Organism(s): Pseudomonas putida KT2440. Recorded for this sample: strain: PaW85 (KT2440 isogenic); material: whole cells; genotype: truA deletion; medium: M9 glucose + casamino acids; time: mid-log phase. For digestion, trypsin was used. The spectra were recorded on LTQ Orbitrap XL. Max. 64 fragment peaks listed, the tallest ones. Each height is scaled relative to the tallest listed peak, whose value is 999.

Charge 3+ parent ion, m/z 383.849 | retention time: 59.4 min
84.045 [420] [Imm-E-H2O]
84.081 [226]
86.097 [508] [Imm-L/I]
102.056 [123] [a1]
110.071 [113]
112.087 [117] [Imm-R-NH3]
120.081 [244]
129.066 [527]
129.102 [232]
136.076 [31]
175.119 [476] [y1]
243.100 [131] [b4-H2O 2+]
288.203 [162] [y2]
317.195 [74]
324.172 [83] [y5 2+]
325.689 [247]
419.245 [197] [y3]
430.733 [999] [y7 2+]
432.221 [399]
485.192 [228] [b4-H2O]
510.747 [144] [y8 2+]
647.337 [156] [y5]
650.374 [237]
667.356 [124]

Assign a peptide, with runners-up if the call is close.
EC[Carbamidomethyl]GRPMMIR [0.99]